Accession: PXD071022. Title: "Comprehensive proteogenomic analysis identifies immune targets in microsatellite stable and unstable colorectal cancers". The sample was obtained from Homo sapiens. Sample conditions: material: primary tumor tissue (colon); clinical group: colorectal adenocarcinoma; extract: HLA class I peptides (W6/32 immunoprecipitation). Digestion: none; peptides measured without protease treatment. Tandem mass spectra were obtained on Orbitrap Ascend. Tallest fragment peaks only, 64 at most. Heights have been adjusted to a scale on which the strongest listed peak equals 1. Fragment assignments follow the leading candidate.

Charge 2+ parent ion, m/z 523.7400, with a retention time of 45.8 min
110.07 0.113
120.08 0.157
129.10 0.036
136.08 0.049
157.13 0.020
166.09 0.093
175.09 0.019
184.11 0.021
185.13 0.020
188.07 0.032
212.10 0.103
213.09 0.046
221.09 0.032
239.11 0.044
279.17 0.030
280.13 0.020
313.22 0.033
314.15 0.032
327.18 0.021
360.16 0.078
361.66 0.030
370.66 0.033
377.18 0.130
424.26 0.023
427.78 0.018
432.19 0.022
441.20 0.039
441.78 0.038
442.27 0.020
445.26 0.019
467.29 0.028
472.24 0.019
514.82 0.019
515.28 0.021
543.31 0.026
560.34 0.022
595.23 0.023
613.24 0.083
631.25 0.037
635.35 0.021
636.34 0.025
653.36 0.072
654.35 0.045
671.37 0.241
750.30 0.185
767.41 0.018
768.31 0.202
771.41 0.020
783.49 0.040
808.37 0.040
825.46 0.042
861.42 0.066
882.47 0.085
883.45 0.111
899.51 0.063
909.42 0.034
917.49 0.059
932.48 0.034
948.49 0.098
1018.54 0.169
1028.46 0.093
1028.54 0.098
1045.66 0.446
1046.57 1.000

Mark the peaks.
y1 +F = 166.09, y2 +L = 279.17, y7 = 808.37, y8 +T = 909.42, b2 +HT = 239.11, b6 = 631.25, b7 +H = 768.31, b8²⁺ +L = 441.20, b6-H2O = 613.24, b7-H2O = 750.30, b8-H2O²⁺ = 432.19, Imm-H = 110.07, Imm-F = 120.08

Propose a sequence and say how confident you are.
HTMSSSHLF (99%)

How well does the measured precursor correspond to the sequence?
The m/z should be 523.7398 in theory, so the error is +0.3 ppm.

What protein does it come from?
Insulin-like growth factor 1 (IGF1, P05019), residues 25 to 33.